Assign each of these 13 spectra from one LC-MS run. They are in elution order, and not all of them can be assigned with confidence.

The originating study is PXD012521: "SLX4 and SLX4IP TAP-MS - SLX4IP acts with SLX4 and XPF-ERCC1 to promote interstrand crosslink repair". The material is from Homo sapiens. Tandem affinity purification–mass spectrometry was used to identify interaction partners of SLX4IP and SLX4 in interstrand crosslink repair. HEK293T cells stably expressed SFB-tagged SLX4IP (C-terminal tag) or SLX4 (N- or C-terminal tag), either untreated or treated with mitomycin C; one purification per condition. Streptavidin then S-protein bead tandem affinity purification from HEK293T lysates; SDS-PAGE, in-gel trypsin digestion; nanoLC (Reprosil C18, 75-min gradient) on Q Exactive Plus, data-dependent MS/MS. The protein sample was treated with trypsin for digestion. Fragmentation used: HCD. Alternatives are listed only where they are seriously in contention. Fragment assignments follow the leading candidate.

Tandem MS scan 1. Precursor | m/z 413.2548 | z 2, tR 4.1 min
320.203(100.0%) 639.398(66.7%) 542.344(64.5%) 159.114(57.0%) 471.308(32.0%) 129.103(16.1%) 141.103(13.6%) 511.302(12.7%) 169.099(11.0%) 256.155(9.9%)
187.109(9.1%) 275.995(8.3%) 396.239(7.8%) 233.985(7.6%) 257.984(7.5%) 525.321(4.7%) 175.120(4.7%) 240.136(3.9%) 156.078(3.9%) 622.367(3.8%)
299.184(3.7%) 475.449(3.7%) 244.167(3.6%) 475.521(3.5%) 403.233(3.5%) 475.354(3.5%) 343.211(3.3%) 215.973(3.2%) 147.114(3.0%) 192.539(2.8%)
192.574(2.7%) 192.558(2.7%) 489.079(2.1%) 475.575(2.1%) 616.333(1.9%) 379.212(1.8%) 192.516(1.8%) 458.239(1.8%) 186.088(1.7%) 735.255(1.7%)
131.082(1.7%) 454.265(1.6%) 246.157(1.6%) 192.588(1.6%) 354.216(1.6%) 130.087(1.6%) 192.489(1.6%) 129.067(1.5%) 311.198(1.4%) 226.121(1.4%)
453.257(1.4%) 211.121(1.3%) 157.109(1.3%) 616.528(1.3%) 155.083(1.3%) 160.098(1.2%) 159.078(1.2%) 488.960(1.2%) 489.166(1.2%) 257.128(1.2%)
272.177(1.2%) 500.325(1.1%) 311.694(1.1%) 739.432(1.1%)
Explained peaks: 129.10 -> y1-H2O; 130.09 -> y1-NH3; 147.11 -> y1; 159.11 -> a2; 169.10 -> b2-H2O; 187.11 -> b2; 240.14 -> internal PAA; 244.17 -> y2; 299.18 -> internal AAR; 320.20 -> y6^2; 396.24 -> internal PAAR; 471.31 -> y4; 525.32 -> y5-NH3; 542.34 -> y5; 622.37 -> y6-NH3; 639.40 -> y6
Top candidate: SVPAARPK (confidence 0.98)
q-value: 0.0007; Measured neutral mass: 824.495 Da

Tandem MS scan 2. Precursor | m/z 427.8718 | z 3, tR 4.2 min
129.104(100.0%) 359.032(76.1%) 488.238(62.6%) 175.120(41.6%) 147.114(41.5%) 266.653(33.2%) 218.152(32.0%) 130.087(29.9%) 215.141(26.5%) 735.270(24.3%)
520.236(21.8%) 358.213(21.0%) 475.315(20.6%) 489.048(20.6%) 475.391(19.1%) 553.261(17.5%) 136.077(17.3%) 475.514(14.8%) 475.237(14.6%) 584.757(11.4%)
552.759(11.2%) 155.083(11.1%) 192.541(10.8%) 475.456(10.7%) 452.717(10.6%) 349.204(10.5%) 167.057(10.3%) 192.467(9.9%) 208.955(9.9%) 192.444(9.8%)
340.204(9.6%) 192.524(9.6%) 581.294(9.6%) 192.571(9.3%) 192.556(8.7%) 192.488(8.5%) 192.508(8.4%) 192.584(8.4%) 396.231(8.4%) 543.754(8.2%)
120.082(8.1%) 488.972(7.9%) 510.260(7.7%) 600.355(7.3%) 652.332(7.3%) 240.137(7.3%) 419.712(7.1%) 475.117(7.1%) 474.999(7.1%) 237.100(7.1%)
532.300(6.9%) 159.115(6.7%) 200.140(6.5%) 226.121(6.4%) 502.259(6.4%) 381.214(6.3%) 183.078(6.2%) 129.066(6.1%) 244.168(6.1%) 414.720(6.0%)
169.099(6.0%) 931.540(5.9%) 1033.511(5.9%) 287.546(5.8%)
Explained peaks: 175.12 -> y1; 215.14 -> a2; 266.65 -> y5^2; 488.24 -> b5; 520.24 -> y10^2; 532.30 -> y5; 552.76 -> y11-CH4SO^2; 584.76 -> y11^2
Top candidate: IEASSM[Oxidation]DGSGRR (confidence 0.90)
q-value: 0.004; Measured neutral mass: 1280.594 Da

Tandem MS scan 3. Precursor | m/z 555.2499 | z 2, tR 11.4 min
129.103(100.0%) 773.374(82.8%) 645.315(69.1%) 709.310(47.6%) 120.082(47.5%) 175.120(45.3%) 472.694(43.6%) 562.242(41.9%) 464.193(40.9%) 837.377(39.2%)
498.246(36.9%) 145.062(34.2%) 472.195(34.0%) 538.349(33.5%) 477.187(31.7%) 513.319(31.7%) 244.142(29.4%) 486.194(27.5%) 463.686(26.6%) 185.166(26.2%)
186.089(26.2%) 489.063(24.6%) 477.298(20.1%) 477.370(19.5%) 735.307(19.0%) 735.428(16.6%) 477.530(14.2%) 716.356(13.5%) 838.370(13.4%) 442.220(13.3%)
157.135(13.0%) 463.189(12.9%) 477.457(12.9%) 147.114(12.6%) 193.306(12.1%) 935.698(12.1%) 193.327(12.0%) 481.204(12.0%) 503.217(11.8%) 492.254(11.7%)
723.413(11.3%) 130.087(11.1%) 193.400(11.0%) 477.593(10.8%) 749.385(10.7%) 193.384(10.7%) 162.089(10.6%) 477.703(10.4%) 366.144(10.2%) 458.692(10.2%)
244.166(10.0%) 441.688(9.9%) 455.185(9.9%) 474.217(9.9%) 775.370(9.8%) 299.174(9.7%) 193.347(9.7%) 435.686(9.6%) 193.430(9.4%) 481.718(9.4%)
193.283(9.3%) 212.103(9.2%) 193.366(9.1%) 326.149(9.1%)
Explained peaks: -
Top candidate: unassigned
Measured neutral mass: 1108.485 Da

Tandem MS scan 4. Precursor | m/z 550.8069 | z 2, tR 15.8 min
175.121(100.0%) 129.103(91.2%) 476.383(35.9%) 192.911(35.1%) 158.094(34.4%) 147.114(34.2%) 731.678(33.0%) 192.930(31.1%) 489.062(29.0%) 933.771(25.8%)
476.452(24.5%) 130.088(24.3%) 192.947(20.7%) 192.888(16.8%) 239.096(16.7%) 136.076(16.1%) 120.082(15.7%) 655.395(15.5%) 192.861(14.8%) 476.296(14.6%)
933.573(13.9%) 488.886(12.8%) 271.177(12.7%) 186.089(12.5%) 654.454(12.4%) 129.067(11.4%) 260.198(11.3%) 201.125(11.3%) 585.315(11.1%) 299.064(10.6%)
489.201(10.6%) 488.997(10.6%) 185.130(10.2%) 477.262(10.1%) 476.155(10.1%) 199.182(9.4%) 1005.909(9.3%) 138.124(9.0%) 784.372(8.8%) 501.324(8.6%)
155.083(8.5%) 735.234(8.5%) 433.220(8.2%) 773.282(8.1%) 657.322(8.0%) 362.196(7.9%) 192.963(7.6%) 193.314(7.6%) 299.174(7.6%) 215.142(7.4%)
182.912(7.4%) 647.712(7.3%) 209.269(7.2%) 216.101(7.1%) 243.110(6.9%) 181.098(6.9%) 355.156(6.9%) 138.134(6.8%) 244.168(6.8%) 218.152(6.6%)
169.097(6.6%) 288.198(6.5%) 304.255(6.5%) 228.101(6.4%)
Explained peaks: -
Top candidate: unknown
Measured neutral mass: 1099.599 Da

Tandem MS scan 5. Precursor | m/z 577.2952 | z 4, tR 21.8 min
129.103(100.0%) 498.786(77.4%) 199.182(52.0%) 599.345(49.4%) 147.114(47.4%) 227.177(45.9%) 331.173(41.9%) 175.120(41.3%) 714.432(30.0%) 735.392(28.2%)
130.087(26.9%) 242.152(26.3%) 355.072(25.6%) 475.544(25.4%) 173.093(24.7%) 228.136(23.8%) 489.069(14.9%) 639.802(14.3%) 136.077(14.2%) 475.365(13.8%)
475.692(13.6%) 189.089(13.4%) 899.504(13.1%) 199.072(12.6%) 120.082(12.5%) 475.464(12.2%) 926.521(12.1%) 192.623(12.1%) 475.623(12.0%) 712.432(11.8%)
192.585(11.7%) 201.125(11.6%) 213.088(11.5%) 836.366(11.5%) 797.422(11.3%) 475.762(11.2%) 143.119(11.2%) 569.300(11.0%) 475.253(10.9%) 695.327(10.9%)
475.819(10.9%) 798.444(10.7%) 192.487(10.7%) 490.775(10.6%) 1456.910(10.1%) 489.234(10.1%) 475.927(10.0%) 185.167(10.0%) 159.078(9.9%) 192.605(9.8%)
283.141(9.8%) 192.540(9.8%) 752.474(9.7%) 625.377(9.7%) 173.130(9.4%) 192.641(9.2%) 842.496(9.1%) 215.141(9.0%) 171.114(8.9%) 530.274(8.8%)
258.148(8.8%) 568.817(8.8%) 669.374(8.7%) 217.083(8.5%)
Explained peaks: -
Top candidate: not identified
Measured neutral mass: 2305.152 Da

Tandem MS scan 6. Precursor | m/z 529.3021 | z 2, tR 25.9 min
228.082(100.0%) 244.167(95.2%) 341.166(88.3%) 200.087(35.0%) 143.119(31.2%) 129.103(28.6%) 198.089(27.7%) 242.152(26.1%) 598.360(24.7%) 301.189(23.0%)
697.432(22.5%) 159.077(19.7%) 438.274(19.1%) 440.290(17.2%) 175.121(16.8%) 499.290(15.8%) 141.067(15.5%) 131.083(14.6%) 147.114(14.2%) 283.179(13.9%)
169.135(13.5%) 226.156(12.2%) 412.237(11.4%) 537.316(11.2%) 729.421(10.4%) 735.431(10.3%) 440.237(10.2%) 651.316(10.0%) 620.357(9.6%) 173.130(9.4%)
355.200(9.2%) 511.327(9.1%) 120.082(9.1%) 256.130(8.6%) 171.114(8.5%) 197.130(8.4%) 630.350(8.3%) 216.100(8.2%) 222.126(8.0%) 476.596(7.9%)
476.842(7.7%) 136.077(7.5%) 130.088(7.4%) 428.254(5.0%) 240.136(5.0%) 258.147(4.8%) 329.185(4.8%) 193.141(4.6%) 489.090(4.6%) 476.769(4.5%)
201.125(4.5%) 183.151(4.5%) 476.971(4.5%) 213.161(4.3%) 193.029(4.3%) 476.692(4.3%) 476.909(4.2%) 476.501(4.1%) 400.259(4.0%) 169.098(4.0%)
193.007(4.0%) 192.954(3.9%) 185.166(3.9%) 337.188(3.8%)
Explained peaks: 129.10 -> y1-H2O; 130.09 -> y1-NH3; 143.12 -> a2; 147.11 -> y1; 171.11 -> b2; 258.15 -> y2-H2O; 511.33 -> b6; 598.36 -> b7
Top candidate: GLGAVLSPSEK (confidence 0.65)
Measured neutral mass: 1056.590 Da

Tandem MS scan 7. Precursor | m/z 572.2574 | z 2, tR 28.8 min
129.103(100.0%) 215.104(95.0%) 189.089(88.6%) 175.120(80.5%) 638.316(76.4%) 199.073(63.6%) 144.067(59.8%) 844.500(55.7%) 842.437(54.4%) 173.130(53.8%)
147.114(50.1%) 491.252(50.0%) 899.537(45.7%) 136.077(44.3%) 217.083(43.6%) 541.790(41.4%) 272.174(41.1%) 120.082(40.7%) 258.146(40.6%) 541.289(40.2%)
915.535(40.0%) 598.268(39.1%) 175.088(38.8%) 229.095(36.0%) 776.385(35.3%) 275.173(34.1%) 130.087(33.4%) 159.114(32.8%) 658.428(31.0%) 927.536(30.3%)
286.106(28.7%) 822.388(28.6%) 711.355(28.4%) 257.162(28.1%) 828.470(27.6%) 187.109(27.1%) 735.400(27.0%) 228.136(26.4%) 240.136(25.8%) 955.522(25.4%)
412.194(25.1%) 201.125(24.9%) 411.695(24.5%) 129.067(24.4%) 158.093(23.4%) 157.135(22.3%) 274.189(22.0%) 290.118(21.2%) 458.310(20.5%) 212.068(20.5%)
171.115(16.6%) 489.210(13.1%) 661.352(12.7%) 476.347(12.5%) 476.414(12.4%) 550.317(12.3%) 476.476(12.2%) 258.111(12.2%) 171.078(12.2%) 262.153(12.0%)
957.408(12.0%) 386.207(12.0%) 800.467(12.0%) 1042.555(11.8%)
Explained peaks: -
Top candidate: unassigned
Measured neutral mass: 1142.500 Da

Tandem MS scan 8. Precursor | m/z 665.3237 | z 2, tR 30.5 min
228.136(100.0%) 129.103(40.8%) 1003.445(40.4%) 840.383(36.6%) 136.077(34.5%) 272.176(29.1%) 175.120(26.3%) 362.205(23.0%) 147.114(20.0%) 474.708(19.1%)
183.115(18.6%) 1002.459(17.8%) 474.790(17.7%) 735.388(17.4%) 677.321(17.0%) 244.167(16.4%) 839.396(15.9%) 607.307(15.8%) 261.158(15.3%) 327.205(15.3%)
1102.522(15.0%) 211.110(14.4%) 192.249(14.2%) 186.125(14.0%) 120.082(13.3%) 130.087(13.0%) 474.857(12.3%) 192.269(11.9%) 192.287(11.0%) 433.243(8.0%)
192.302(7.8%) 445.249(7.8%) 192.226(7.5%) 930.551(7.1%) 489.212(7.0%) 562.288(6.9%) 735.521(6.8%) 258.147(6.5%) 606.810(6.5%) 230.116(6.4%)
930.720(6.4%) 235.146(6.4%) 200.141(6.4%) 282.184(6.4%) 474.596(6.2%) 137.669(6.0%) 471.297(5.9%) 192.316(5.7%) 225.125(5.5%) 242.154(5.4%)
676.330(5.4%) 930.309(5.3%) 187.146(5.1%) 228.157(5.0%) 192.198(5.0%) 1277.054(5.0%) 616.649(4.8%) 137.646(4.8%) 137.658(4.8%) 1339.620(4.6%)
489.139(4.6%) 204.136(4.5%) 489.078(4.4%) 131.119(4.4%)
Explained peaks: -
Top candidate: no peptide assigned
Measured neutral mass: 1328.633 Da

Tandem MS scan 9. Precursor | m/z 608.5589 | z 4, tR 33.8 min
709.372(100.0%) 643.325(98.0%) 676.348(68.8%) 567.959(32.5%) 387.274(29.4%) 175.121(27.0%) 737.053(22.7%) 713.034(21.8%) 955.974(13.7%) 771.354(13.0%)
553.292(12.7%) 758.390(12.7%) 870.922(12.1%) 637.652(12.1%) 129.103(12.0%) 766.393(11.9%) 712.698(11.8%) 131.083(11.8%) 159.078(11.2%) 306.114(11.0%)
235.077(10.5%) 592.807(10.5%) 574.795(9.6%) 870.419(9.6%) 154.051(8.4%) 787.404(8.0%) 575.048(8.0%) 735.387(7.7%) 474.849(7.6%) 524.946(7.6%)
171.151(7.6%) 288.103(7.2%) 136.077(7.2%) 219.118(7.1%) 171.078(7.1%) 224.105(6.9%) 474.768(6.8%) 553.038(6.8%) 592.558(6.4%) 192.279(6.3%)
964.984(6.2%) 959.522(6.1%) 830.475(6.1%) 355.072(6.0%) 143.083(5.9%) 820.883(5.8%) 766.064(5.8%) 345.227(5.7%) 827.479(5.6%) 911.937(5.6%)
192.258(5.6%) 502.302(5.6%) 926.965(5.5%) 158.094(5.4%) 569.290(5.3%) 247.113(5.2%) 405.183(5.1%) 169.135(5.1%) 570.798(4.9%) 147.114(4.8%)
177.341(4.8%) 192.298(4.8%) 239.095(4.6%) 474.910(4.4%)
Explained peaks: 131.08 -> a2; 158.09 -> y1-NH3; 159.08 -> b2; 175.12 -> y1; 219.12 -> internal M[Oxidation]V-CO; 235.08 -> internal SM[Oxidation]; 247.11 -> internal M[Oxidation]V; 288.10 -> b3-H2O; 306.11 -> b3; 387.27 -> y3; 405.18 -> b4; 502.30 -> y4; 524.95 -> y13^3; 567.96 -> y14^3; 592.56 -> p-CH4SO^4; 592.81 -> p-CH4SO^4+i; 643.33 -> y16^3; 676.35 -> y17^3; 709.37 -> y18^3; 758.39 -> y19^3; 830.48 -> y7; 955.97 -> y16-NH3^2; 959.52 -> y8
Top candidate: ASM[Oxidation]VVPEEREGRDETNLDLVR (confidence 0.99)
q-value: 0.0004; Measured neutral mass: 2430.206 Da

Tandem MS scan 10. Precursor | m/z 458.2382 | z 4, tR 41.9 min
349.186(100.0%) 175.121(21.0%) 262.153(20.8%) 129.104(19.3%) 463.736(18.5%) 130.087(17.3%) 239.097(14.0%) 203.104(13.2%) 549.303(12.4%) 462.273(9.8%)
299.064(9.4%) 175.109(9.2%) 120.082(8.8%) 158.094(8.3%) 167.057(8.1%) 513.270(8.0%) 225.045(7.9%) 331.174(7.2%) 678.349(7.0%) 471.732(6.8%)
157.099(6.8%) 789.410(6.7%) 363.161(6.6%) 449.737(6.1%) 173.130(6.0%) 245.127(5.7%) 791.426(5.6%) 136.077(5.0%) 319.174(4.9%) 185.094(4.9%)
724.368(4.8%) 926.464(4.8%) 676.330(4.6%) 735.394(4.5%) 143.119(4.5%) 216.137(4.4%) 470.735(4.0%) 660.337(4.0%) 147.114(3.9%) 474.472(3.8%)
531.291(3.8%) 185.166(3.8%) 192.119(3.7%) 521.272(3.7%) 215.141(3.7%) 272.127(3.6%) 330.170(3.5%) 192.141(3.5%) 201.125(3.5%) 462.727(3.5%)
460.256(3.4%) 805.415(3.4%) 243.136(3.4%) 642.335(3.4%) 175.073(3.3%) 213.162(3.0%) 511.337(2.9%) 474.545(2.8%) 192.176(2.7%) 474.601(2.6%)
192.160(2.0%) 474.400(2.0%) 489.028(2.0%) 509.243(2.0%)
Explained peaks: 158.09 -> y1-NH3; 175.07 -> internal SS; 175.12 -> y1; 215.14 -> a2; 243.14 -> b2; 245.13 -> y2-NH3; 262.15 -> y2; 331.17 -> y3-H2O; 349.19 -> y3; 463.74 -> b7^2; 642.34 -> b10^2; 676.33 -> y6; 789.41 -> y7
Top candidate: ELRRQNEDIEPTSSR (confidence 0.99)
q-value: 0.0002; Measured neutral mass: 1828.924 Da

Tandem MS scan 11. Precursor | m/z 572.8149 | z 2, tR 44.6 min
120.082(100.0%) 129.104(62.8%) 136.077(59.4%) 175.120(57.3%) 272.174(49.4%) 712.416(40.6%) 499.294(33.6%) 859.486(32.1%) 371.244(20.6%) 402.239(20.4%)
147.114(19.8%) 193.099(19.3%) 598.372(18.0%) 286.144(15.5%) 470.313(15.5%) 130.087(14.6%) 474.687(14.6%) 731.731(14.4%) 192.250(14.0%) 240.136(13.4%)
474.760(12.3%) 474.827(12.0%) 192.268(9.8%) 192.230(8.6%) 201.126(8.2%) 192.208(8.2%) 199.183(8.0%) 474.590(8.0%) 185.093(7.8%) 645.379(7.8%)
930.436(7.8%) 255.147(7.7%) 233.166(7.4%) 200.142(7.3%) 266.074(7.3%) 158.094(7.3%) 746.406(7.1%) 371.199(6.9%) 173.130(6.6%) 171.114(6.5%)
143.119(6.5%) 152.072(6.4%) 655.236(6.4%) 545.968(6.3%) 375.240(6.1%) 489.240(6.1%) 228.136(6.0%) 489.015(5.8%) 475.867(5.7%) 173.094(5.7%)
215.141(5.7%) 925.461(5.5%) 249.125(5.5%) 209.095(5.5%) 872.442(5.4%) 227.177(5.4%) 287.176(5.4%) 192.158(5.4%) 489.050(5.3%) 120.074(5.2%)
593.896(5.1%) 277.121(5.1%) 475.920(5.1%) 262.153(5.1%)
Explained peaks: 120.08 -> Imm-F; 158.09 -> y1-NH3; 175.12 -> y1; 255.15 -> y2-NH3; 272.17 -> y2; 286.14 -> b3; 371.24 -> y3; 470.31 -> y4; 598.37 -> y5; 712.42 -> y6; 859.49 -> y7
Top candidate: GDIFNQVVPR (confidence 0.99)
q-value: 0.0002; Measured neutral mass: 1143.615 Da

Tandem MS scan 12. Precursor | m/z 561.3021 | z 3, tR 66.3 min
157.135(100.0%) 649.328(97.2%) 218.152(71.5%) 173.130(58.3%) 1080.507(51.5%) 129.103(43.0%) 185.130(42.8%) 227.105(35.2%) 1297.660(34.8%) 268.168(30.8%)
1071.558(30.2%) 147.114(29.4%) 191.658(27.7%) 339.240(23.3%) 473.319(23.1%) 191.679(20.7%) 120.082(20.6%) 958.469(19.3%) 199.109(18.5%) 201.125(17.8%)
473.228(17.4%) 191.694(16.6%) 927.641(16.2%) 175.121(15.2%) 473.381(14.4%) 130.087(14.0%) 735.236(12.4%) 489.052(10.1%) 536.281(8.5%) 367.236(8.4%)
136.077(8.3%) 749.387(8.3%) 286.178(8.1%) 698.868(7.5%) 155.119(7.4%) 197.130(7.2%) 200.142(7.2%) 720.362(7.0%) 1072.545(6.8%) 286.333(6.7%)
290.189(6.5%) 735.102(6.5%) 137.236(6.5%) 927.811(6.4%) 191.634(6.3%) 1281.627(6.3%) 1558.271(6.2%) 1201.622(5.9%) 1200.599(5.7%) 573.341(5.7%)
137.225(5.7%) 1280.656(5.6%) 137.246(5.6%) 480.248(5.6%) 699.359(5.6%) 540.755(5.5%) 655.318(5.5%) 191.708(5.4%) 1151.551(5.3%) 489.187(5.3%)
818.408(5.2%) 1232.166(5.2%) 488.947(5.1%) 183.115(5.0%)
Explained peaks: -
Top candidate: not identified
Measured neutral mass: 1680.884 Da

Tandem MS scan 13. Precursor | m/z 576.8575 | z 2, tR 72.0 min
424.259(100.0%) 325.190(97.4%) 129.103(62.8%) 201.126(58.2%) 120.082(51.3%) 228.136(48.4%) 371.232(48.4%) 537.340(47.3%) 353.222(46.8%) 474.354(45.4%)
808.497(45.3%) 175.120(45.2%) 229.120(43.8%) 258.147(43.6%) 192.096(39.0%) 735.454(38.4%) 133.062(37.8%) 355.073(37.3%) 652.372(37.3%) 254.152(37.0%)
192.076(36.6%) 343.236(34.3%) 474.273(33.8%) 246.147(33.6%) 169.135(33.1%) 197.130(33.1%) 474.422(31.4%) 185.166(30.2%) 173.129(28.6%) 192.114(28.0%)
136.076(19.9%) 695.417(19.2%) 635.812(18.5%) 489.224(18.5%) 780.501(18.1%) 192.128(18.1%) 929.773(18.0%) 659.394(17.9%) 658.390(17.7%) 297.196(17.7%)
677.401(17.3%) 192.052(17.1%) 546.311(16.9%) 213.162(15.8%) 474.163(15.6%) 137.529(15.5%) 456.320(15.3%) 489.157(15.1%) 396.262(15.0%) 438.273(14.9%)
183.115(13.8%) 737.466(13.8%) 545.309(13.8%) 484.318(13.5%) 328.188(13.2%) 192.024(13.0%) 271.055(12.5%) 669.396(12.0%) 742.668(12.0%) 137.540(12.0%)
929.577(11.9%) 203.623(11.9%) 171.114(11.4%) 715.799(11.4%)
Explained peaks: -
Top candidate: no confident match
Measured neutral mass: 1151.700 Da